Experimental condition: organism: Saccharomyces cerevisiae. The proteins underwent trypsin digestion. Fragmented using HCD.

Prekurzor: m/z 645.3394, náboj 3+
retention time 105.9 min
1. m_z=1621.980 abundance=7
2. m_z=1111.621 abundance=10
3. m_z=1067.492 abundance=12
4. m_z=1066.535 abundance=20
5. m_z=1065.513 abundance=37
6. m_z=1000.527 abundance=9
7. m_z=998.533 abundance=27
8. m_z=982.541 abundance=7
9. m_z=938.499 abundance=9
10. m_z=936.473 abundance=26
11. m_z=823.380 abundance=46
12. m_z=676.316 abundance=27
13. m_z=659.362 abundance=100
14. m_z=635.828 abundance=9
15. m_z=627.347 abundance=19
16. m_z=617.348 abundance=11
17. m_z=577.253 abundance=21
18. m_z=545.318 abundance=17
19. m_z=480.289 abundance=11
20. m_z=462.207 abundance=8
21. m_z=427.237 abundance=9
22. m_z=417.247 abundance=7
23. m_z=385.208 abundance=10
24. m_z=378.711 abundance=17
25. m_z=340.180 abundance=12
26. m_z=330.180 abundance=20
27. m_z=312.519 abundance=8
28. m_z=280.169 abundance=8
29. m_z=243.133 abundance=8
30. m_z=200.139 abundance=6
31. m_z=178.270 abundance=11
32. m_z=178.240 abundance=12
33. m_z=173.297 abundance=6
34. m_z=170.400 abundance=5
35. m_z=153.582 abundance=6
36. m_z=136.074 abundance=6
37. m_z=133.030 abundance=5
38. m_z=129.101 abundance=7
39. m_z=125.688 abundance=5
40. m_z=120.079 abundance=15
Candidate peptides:
#1 RFLQNPLEIFVDDEAK [very strong, 99%]
Calculated mass: 1932.9945 Da
Mass error: +1.0 ppm
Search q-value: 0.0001
Observed mass: 1932.996 Da
Order not shown by the fragments: R1-Q4, D12-K16
Ions assigned: {"120.079": "imm. F", "129.101": "y1-H2O", "200.139": "y2-H2O", "243.133": "int(LE)", "330.180": "b5^2", "378.711": "b6^2", "545.318": "b4", "577.253": "y5", "659.362": "b5", "676.316": "y6", "823.380": "y7", "936.473": "y8", "998.533": "b8", "1065.513": "y9", "1111.621": "b9"}